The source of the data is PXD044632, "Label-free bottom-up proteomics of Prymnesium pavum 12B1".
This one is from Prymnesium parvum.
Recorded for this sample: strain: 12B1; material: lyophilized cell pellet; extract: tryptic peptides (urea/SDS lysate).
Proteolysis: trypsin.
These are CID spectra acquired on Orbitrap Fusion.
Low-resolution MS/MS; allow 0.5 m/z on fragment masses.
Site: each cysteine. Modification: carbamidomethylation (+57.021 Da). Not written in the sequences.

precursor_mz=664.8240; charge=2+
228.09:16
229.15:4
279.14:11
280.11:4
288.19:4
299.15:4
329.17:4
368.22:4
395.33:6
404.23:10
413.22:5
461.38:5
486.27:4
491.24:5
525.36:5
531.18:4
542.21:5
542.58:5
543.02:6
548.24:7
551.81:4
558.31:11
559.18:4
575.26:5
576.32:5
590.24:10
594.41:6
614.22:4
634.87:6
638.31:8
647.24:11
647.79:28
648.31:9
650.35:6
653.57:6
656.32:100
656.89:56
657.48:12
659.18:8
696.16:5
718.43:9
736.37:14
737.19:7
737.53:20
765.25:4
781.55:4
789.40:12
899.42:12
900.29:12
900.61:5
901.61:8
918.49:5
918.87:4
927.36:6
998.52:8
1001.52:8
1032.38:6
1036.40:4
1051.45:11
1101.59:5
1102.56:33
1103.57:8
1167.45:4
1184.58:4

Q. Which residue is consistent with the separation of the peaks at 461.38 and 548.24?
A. The step is 86.86; serine (S) has residue mass 87.03 and matches it.

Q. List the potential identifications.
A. {"LNTTYSTSWQK": "99%"}

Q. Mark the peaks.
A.
461.38	y3
548.24	y4
736.37	y6
899.42	y7
1101.59	y9
228.09	b2
329.17	b3
781.55	b7
531.18	y4-NH3
718.43	y6-H2O
413.22	b4-NH3
575.26	b5-H2O
1036.40	b9-H2O
737.19	y6 M+1

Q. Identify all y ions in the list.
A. y3, y4, y6, y7 and y9.